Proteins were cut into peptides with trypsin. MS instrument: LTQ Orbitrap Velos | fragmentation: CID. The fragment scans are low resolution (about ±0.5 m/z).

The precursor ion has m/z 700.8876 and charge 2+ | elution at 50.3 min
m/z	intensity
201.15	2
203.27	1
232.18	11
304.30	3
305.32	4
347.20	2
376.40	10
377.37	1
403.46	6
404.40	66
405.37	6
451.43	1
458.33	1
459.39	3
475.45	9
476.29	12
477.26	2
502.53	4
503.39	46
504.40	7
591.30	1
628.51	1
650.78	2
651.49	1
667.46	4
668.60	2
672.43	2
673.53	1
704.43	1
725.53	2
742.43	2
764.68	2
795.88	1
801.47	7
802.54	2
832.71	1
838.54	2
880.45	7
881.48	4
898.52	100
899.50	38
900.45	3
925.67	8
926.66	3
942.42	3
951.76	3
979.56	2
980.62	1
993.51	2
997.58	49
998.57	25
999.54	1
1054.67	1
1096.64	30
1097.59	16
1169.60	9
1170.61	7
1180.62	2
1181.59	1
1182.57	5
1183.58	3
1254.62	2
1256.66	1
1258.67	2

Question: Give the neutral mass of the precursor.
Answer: Mass (neutral) 1399.761 Da, computed as (m/z − 1.00728) × 2.

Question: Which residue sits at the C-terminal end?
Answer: R, arginine.

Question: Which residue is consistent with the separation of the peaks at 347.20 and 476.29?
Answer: Measured gap 129.09 versus residue mass 129.04: a match to glutamate (E).

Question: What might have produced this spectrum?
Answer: (itraq8)-VVPPLDEDGR
Confidence: high

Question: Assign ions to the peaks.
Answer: {"898.52": "y(8)", "404.40": "b(1)", "997.58": "y(9)", "503.39": "b(2)", "899.50": "y(8) 13C", "998.57": "y(9) 13C", "476.29": "y(4)", "232.18": "y(2)", "376.40": "a(1)", "1169.60": "b(8)", "475.45": "a(2)", "925.67": "b(6)", "504.40": "b(2) 13C", "880.45": "y(8)-H2O", "1170.61": "b(8) 13C", "801.47": "y(7)", "405.37": "b(1) 13C", "926.66": "b(6) 13C", "459.39": "y(4)-NH3", "347.20": "y(3)", "979.56": "y(9)-H2O", "477.26": "y(4) 13C", "802.54": "y(7) 13C", "1054.67": "b(7)"}